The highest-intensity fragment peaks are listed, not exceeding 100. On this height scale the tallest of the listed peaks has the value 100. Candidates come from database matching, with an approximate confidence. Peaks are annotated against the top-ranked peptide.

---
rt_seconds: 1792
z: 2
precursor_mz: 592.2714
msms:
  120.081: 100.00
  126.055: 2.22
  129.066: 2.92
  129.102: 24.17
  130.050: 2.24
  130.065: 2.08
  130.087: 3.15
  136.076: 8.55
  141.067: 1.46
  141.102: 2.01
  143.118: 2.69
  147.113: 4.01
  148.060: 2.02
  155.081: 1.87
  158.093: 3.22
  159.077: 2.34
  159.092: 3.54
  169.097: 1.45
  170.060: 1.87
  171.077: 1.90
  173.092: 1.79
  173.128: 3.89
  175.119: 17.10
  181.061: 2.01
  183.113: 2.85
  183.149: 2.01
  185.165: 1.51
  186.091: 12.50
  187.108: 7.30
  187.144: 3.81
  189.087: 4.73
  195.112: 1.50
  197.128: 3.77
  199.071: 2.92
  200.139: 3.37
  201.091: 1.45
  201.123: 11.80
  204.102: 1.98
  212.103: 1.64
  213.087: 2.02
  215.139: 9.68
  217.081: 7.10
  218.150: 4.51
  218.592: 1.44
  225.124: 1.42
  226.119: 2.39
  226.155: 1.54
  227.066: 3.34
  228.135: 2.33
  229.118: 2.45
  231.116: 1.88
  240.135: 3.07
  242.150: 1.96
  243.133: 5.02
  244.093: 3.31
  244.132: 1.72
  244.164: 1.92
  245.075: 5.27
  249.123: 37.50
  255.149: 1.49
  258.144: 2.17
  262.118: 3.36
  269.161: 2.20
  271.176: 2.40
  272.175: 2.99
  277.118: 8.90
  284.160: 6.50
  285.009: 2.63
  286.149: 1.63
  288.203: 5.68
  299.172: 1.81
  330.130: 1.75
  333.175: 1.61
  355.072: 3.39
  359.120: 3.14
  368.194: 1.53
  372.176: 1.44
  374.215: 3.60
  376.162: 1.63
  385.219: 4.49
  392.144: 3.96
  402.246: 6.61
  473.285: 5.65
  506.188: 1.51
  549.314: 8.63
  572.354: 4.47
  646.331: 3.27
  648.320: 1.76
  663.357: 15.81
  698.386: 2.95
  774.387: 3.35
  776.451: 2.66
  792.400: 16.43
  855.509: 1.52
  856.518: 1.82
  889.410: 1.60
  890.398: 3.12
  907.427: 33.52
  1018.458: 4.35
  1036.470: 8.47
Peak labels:
175.119,y1
288.203,y2
402.246,y3
549.314,y4
663.357,y5
792.400,y6
907.427,y7
1036.470,y8
277.118,b2
392.144,b3
158.093,y1-NH3
271.176,y2-NH3
385.219,y3-NH3
646.331,y5-NH3
774.387,y6-H2O
889.410,y7-H2O
890.398,y7-NH3
1018.458,y8-H2O
249.123,a2
200.139,internal NL-CO
217.081,internal ED-CO
227.066,internal ED-H2O
228.135,internal NL
244.093,internal EN
245.075,internal ED
262.118,internal NF
359.120,internal DEN
376.162,internal NFN
506.188,internal DENF
120.081,imm. F
Peptide candidates: {"FEDENFNLR": 0.99}
PTMs: none
Formula: C52H74N14O18
Calculated monoisotopic mass: 1182.5306 Da
Share of listed intensity explained: 58%
Bond coverage: 8 of 8
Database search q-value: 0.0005
Source protein: Peptidyl-prolyl cis-trans isomerase (AA0117_g1299, A0A177DYN7)
Protein positions: 90-98
Measured neutral mass: 1182.528 Da

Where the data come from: Enzyme used for proteolysis: trypsin. Spectra from Q Exactive.